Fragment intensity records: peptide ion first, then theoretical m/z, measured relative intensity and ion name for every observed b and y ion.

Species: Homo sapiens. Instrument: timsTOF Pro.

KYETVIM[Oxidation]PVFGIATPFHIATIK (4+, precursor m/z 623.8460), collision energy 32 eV
260.197 11 y2
341.716 31 y6^2
361.245 23 y3
415.250 5 y7^2
432.282 40 y4
441.225 40 b7^2
463.777 39 y8^2
514.300 23 y9^2
522.256 20 b4
545.366 38 y5
549.819 30 y10^2
621.324 100 b5
634.872 26 y12^2
682.425 17 y6
708.406 47 y13^2
733.392 22 b13^2
734.408 53 b6
757.940 15 y14^2
806.466 60 y15^2
829.493 26 y7
881.444 33 b7
926.546 30 y8
1027.594 20 y9
1077.565 7 b9
1098.631 6 y10
1211.715 29 y11
1268.736 35 y12
1415.805 21 y13

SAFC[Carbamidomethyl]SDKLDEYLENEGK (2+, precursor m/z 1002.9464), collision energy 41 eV
333.177 13 y3
447.220 73 y4
466.175 57 b4
576.262 91 y5
668.234 88 b6
689.346 100 y6
852.410 55 y7
909.413 47 b8
981.452 26 y8
1024.440 12 b9
1096.479 45 y9
1153.483 61 b10
1316.546 74 b11
1337.658 23 y11

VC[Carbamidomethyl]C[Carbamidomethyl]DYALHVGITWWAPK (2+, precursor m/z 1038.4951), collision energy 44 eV
244.166 83 y2
315.203 90 y3
420.137 55 b3
501.282 100 y4
535.164 50 b4
687.361 50 y5
698.227 43 b5
788.409 10 y6
882.348 28 b7
958.515 56 y8
1019.407 19 b8
1057.583 24 y9
1118.476 50 b9
1194.642 27 y10
1288.581 23 b11

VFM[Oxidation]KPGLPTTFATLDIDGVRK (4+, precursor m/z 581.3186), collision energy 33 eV
247.144 62 b2
303.214 24 y2
344.211 45 y6^2
394.180 28 b3
401.725 20 y7^2
402.282 36 y3
443.746 35 b8^2
458.267 57 y8^2
459.304 100 y4
508.790 32 y9^2
522.274 35 b4
544.309 22 y10^2
574.331 37 y5
617.843 35 y11^2
619.327 22 b5
668.367 21 y12^2
676.349 8 b6
687.415 41 y6
704.371 14 b13^2
718.891 49 y13^2
767.417 42 y14^2
789.433 64 b7
802.442 79 y7
900.996 37 y17^2
915.526 50 y8
1016.573 18 y9
1087.611 6 y10
1088.577 26 b20^2
1088.581 26 b10
1235.649 16 b11
1335.727 13 y12

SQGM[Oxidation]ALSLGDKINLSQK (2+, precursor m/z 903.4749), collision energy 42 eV
273.119 66 b3
275.171 100 y2
362.203 30 y3
475.287 56 y4
491.192 45 b5
589.330 56 y5
604.276 52 b6
691.308 45 b7
702.414 44 y6
830.509 57 y7
1002.558 28 y9
1104.535 33 b11
1115.642 47 y10
1202.674 31 y11
1444.746 35 b14

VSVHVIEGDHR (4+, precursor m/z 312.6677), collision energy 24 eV
312.178 100 y2
318.197 13 b6^2
423.235 45 b4
484.226 47 y4
613.269 23 y5
726.353 22 y6
825.421 14 y7

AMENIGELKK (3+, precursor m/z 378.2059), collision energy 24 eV
275.208 60 y2
344.224 100 y6^2
388.292 55 y3
517.334 57 y4
531.287 57 y9^2
574.356 86 y5
687.440 49 y6
801.483 64 y7
930.525 41 y8

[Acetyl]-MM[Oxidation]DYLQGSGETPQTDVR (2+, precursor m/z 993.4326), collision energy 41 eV
274.187 61 y2
389.214 29 y3
490.262 56 y4
618.321 76 y5
715.373 100 y6
816.421 53 y7
945.464 37 y8
1002.485 33 y9
1041.402 46 b9
1089.517 25 y10
1146.539 80 y11
1274.597 39 y12
1387.681 37 y13
1550.745 34 y14

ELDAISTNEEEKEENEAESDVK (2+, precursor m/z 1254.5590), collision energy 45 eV
246.181 100 y2
358.161 61 b3
429.198 82 b4
648.320 30 y6
844.405 29 b8

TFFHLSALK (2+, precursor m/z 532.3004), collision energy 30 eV
260.197 85 y2
331.234 98 y3
418.266 61 y4
531.350 74 y5
533.251 100 b4
646.335 46 b5
668.409 66 y6
733.367 13 b6
804.404 64 b7
815.477 74 y7
917.488 34 b8

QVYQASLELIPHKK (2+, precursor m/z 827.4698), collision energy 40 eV
391.198 32 b3
412.267 12 y3
509.319 100 y4
519.256 22 b4
590.293 13 b5
622.404 14 y5
677.325 4 b6
735.488 11 y6
790.409 4 b7
864.530 9 y7
919.452 20 b8
977.614 13 y8
1032.536 9 b9
1064.646 18 y9
1135.683 14 y10
1263.742 3 y11
1426.805 12 y12

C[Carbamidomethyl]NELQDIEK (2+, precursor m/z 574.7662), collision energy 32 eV
275.081 73 b2
276.155 38 y2
389.239 57 y3
404.123 68 b3
504.266 72 y4
517.208 42 b4
632.325 74 y5
745.409 100 y6
760.293 12 b6
874.452 32 y7
988.495 28 y8